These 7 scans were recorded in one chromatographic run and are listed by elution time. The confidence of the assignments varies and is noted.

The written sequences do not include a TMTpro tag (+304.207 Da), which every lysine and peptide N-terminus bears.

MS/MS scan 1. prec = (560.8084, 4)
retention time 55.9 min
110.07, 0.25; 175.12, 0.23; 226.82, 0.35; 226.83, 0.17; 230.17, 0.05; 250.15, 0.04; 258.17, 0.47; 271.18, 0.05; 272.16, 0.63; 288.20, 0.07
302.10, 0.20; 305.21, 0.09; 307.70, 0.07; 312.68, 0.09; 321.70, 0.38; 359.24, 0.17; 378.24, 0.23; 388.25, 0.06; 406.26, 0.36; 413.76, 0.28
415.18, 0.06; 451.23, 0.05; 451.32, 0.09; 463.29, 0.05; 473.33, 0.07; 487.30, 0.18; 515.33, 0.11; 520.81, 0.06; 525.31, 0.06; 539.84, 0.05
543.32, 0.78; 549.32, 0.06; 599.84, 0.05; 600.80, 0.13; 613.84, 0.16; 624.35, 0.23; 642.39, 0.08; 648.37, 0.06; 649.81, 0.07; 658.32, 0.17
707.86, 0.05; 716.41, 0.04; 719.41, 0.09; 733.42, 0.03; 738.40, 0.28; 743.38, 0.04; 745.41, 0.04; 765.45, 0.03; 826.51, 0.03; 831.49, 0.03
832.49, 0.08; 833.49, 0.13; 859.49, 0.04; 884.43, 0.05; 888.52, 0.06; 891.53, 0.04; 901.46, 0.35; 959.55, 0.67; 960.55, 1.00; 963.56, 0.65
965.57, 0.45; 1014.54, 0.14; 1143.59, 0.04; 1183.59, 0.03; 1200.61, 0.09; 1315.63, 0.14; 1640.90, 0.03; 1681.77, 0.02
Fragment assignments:
y1 175.12
y2 288.20
y3 359.24
y4 487.30
y5 624.35
y5^2 312.68
y6 738.40
y7 901.46
y7^2 451.23
y8 1014.54
y9 1143.59
y10 1200.61
y10^2 600.80
y11 1315.63
y11^2 658.32
y12^2 707.86
y13^2 743.38
b1 406.26
b2 543.32
b2^2 272.16
b3 642.39
b3^2 321.70
b4^2 378.24
b5 826.51
b5^2 413.76
b6^2 463.29
b7^2 520.81
b8^2 549.32
b9^2 613.84
y2-17 271.18
y7-17 884.43
y10-17 1183.59
y11-17^2 649.81
b2-18 525.31
a2 515.33
internal-N(deam)GE 302.10
internal-N(deam)GEI 415.18
Imm-H 110.07
tag ion 305.21
Best match: THVLAVN(deam)GEIYNHQALR (secure, 99%)
PTMs: deamidation on N7 | Chemical formula: C93[13C]7H159N27[15N]2O29 | Mass error: +0.5 ppm | Backbone bonds with an ion: 16 of 16

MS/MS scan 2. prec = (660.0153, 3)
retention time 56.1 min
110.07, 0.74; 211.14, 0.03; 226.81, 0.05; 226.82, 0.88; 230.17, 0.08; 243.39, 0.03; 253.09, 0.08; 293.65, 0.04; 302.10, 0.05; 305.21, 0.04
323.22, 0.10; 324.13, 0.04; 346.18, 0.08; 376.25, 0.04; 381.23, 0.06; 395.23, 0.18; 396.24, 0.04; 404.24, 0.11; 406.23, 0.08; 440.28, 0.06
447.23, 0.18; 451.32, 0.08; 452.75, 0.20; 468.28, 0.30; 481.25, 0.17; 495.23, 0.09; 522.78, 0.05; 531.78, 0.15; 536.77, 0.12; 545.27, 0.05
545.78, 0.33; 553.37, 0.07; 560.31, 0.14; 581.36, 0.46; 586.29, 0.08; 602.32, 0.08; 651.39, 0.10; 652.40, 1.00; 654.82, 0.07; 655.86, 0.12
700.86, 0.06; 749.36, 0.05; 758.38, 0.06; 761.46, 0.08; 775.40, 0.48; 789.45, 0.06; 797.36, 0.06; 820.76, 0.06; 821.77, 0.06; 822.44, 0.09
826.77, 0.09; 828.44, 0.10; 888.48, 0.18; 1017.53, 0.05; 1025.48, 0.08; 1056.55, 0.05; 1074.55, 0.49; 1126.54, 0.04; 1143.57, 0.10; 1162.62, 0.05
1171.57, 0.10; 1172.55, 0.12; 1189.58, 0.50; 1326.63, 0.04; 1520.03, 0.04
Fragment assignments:
y3 346.18
y4 447.23
y5 560.31
y7 775.40
y8 888.48
y9 1017.53
y10 1074.55
y11 1189.58
y12 1326.63
b1 468.28
b2 581.36
b3 652.40
b4 789.45
b4^2 395.23
b5^2 452.75
b6^2 481.25
b7^2 545.78
b8^2 602.32
y7-17 758.38
y10-18 1056.55
y11-18 1171.57
y11-17 1172.55
y11-18^2 586.29
y12-18^2 654.82
b7-18^2 536.77
b10-18^2 700.86
a1 440.28
a2 553.37
a4 761.46
internal-HN(deam) 253.09
internal-N(deam)GE 302.10
internal-AHN(deam) 324.13
Imm-H 110.07
tag ion 305.21
Best match: YLAHN(deam)GEINTITGNR (secure, 99%)
PTMs: deamidation on N5 | Chemical formula: C79[13C]7H137N23[15N]2O28 | Mass error: +0.0 ppm | Backbone bonds with an ion: 11 of 14

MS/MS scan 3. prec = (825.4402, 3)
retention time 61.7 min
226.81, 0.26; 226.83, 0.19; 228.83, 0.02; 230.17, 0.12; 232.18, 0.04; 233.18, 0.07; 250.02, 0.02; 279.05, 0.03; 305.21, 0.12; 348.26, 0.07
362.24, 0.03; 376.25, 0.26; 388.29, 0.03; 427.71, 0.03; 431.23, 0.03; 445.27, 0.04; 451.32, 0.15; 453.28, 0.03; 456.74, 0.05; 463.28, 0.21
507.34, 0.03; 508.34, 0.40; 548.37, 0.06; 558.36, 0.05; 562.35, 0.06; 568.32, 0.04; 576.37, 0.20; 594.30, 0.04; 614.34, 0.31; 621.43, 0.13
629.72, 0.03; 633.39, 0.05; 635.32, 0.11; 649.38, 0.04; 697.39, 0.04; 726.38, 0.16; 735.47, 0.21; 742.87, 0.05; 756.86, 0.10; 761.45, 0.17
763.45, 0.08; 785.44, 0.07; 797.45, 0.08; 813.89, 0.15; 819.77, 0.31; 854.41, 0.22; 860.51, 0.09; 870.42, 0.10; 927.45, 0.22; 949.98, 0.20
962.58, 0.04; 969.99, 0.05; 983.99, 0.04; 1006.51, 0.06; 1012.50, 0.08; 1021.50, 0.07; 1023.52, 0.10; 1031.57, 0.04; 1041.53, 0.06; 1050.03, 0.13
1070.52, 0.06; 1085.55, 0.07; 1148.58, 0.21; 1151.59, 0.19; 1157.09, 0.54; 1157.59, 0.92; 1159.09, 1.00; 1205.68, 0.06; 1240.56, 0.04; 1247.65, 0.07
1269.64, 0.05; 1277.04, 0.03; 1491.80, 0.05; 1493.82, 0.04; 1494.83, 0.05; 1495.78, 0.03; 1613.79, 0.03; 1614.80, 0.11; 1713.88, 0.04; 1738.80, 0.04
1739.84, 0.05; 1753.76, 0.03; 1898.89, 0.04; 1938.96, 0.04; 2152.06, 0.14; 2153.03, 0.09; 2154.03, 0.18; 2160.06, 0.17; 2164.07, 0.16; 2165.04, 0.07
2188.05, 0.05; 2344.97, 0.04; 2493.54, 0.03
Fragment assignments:
y1 451.32
y2 508.34
y3 621.43
y4 735.47
y6 962.58
y8 1205.68
y12 1614.80
y13 1713.88
y15^2 949.98
y16^2 1006.51
y17^2 1050.03
b1 376.25
b2 463.28
b3 576.37
b4 633.39
b5 761.45
b6 860.51
b8 1031.57
b10 1269.64
b14 1739.84
y17-17^2 1041.53
b2-18 445.27
b3-18 558.36
a1 348.26
a3 548.37
parent-17^3 819.77
tag ion 305.21
Best match: ASIGQVGNTDNENINLGK plus a sodium ion in place of a proton (+21.982 Da), site not determined (probable, 90%)

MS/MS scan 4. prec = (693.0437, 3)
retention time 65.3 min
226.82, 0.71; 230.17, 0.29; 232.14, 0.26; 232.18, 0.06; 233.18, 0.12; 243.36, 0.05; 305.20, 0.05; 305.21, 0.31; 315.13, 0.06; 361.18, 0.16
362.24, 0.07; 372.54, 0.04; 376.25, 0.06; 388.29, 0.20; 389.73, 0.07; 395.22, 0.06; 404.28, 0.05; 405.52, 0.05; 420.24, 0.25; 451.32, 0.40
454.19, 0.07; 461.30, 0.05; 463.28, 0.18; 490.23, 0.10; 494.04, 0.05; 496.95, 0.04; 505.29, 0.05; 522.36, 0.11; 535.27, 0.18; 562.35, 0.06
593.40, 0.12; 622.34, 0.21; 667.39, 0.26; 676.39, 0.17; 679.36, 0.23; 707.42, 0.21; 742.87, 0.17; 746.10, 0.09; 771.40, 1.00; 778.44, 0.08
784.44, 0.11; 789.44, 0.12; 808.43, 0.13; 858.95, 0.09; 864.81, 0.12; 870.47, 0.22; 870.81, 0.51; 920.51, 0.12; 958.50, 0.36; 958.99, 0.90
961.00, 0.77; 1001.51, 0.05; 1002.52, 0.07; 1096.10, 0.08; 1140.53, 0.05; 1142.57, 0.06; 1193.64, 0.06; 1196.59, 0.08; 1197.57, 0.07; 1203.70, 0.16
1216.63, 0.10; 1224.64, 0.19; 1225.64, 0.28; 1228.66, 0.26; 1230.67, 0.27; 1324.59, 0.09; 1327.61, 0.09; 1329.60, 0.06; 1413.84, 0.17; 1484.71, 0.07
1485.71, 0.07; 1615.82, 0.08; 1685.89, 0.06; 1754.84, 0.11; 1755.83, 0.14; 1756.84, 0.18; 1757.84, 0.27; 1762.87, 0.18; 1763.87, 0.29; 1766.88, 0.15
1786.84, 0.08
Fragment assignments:
y1 451.32
y2 522.36
y3 593.40
y7 1001.51
y9 1228.66
b1 362.24
b2 463.28
b5 778.44
b12 1484.71
tag ion 305.21
b12 isotope 1485.71
Best match: GTPFAAQVAAEDAAK, carrying a sodium ion in place of a proton (+21.982 Da) at an undetermined site (uncertain, 40%); or something unlisted (uncertain, 60%)

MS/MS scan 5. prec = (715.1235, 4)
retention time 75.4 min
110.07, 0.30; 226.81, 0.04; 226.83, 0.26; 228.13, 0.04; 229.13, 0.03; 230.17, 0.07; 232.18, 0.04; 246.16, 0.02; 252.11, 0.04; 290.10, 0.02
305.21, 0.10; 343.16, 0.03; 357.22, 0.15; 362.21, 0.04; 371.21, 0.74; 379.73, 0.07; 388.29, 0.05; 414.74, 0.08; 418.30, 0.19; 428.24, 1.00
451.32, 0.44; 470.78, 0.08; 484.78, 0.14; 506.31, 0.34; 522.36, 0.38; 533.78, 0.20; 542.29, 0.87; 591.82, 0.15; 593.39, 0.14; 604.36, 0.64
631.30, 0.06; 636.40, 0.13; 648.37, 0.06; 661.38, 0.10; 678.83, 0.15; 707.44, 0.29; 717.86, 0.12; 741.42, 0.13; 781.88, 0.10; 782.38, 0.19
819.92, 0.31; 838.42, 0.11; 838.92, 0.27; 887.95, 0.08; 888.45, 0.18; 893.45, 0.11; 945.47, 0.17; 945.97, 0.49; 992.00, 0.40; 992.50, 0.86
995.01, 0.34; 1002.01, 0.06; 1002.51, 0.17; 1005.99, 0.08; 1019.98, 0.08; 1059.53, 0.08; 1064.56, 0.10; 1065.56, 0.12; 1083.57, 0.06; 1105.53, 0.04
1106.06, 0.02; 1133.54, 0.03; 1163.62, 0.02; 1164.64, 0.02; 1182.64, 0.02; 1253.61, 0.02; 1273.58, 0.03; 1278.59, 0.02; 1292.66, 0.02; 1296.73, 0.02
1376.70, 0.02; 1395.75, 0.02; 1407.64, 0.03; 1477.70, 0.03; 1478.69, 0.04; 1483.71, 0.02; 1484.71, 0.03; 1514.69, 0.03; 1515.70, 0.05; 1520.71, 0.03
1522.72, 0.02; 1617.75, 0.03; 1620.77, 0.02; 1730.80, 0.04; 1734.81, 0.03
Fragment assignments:
y1 451.32
y2 522.36
y3 593.39
y4 707.44
y9 1376.70
y11^2 781.88
y12^2 838.42
y13^2 887.95
y14^2 945.47
y15^2 1002.01
b1 418.30
b3 604.36
b4 741.42
b4^2 371.21
b5^2 428.24
b6^2 484.78
b7 1083.57
b7^2 542.29
b8 1182.64
b8^2 591.82
b9^2 648.37
b4-18^2 362.21
b7-18 1065.56
b7-17^2 533.78
b8-18 1164.64
internal-NI 228.13
internal-HN 252.11
internal-NID 343.16
Imm-H 110.07
tag ion 305.21
Best match: LGEHNIDVLEGNEQFINAAK plus a potassium ion in place of a proton (+37.956 Da), site not determined (probable, 90%)

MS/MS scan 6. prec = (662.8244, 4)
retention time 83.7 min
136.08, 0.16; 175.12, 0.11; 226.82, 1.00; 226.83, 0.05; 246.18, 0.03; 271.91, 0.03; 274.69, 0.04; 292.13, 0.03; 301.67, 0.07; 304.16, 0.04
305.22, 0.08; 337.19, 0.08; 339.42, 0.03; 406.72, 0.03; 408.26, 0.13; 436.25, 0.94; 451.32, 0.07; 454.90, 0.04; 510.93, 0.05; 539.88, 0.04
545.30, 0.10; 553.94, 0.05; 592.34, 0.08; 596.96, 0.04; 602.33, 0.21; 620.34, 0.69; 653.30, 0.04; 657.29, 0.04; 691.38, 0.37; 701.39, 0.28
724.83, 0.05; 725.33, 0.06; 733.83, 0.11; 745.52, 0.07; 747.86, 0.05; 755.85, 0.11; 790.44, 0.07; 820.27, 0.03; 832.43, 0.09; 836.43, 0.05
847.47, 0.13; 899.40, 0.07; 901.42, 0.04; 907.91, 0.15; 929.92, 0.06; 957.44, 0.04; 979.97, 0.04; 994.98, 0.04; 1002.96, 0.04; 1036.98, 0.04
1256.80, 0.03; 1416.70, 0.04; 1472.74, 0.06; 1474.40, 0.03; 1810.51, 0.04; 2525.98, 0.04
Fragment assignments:
y1 175.12
y2 304.16
y4 545.30
y6 701.39
y7 832.43
y13^2 755.85
y15^2 901.42
y16^2 929.92
b1 436.25
b3 620.34
b4 691.38
b5 790.44
b6 847.47
b3-18 602.33
a1 408.26
a3 592.34
internal-YQ 292.13
Imm-Y 136.08
tag ion 305.22
Best match: MPSAVGYQPTLAEEMGVLQER with a potassium ion in place of a proton (+37.956 Da); the site is not settled (probable, 90%)

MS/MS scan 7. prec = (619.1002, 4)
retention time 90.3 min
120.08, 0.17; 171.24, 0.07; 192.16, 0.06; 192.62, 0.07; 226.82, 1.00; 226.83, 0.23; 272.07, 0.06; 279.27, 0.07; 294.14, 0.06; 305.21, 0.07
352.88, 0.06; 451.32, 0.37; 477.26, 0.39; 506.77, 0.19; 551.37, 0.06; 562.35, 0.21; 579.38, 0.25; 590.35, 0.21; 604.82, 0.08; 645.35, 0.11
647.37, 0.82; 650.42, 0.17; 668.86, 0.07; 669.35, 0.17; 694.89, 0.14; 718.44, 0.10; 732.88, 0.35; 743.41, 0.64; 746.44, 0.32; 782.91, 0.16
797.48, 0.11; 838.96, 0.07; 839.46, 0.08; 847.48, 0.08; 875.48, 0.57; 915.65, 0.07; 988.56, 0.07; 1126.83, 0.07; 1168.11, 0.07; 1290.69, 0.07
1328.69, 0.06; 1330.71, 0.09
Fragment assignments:
y1 451.32
y2 579.38
y3 650.42
y4 797.48
y8^2 645.35
y9^2 694.89
y10^2 743.41
b2 477.26
b3 590.35
b4 647.37
b5 746.44
b6 875.48
b7 988.56
a3 562.35
a5 718.44
a6 847.48
Imm-F 120.08
tag ion 305.21
Best match: GDLGVEIPVEEVIFAQK, carrying a sodium ion in place of a proton (+21.982 Da) at an undetermined site (probable, 90%)

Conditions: The protease here was trypsin. The instrument in this experiment was Orbitrap Fusion Lumos.